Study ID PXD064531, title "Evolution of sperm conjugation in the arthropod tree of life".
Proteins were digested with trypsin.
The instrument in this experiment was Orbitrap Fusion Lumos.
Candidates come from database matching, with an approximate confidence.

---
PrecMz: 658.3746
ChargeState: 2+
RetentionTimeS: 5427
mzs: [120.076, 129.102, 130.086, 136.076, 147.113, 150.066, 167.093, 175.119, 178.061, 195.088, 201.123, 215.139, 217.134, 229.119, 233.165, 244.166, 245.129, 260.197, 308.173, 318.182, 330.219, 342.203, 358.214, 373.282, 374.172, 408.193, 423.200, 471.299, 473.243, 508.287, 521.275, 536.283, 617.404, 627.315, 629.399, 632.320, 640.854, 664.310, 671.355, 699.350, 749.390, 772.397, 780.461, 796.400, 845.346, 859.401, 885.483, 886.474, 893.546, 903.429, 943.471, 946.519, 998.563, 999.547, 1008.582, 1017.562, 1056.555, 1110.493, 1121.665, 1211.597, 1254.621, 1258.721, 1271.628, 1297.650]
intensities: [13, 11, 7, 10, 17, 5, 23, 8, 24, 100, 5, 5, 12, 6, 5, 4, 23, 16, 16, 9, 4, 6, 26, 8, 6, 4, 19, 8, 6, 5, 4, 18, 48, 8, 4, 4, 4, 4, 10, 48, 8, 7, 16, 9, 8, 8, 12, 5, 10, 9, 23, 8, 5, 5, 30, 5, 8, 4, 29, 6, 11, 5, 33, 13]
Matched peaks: {"147.113": "y1", "260.197": "y2", "373.282": "y3", "617.404": "y5", "780.461": "y6", "893.546": "y7", "1008.582": "y8", "1121.665": "y9", "1258.721": "y10", "195.088": "b2", "308.173": "b3", "423.200": "b4", "536.283": "b5", "699.350": "b6", "796.400": "b7", "943.471": "b8", "1056.555": "b9", "129.102": "y1-18", "130.086": "y1-17", "167.093": "a2", "508.287": "a5", "671.355": "a6", "201.123": "int(ID-28)", "217.134": "int(PF-28)", "229.119": "int(ID)", "245.129": "int(PF)", "342.203": "int(IDL)", "358.214": "int(PFI)", "408.193": "int(YPF)", "471.299": "int(PFIL)", "521.275": "int(LYPF)", "136.076": "immonium Y"}
Suggested sequence: GHIDLYPFILK - 0.99
Modifications: none
Formula: C65H98N14O15
Backbone bonds with an ion: 10 of 10
Protein: Thioredoxin domain-containing protein (g.24038, A0A1B6GKS1)
Residues: 119-129
Precursor neutral mass: 1314.735 Da
Likely co-fragmented peptide: GHYTEGAELADTTLDLIR (3+), giving y1 175.119, y5 629.399, b8 845.346, y8 946.519, y9 1017.562